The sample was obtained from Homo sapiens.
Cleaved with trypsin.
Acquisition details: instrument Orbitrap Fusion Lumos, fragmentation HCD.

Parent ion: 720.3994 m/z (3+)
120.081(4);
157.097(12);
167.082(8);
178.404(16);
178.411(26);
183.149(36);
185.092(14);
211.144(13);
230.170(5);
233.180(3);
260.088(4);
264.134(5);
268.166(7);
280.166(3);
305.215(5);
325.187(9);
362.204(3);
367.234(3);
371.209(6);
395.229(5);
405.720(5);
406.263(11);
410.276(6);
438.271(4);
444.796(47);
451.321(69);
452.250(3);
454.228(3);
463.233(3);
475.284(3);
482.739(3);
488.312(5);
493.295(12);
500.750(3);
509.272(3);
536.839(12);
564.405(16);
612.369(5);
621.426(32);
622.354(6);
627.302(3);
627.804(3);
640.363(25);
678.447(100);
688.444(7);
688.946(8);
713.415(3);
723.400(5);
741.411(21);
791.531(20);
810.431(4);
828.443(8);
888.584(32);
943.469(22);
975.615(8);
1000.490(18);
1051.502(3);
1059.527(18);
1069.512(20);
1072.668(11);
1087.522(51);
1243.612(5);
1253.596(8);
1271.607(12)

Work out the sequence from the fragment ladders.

The neutral mass is 2158.176 Da for the 3+ precursor at m/z 720.3994.

Reading the y ions from the C-terminus, with water plus a proton (19.018) as the start:
y1 451.321: +432.303 = K(+304.21)
y2 564.405: +113.084 = L/I
y3 621.426: +57.021 = G
y4 678.447: +57.021 = G
y5 791.531: +113.084 = L/I
y6 888.584: +97.053 = P
y7 975.615: +87.031 = S
y8 1072.668: +97.053 = P
What remains between the final y ion and the whole peptide (MH+)? 1086.52 = an open gap

b ladder, read from the N-terminal end, beginning with a proton (1.007):
b1 406.263: +405.256 = T with the terminal +304.21
b2 493.295: +87.032 = S
b3 640.363: +147.068 = F
b4 741.411: +101.048 = T
b5 828.443: +87.032 = S
b6 943.469: +115.026 = D
b7 1000.490: +57.021 = G
b8 1087.522: +87.032 = S
b10 1271.607: +184.085 = a gap, perhaps P + S

Spectrum assigned to (+304.21)-TSFTSDGSPSPLGGIK(+304.21) (calc. 2158.177 Da). These steps cannot tell L from I.

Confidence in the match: 0.99
Marked peaks:
- y1, 451.321
- y2, 564.405
- y3, 621.426
- y4, 678.447
- y5, 791.531
- y6, 888.584
- y6^2, 444.796
- y7, 975.615
- y7^2, 488.312
- y8, 1072.668
- y8^2, 536.839
- b1, 406.263
- b2, 493.295
- b3, 640.363
- b4, 741.411
- b5, 828.443
- b6, 943.469
- b7, 1000.490
- b8, 1087.522
- b10, 1271.607
- b2-H2O, 475.284
- b3-H2O, 622.354
- b4-H2O, 723.400
- b5-H2O, 810.431
- b8-H2O, 1069.512
- b10-H2O, 1253.596
- a3, 612.369
- a4, 713.415
- a8, 1059.527
- a10, 1243.612
- int SP-CO, 157.097
- int SP-H2O, 167.082
- int PL-CO, 183.149
- int SP, 185.092
- int PL, 211.144
- int SDG, 260.088
- int PLG, 268.166
- int PLGG, 325.187
- int PSPL, 395.229
- int PLGGI, 438.271
- int PSPLG, 452.250
- int PSPLGG, 509.272
- imm F, 120.081
- whole tag, 305.215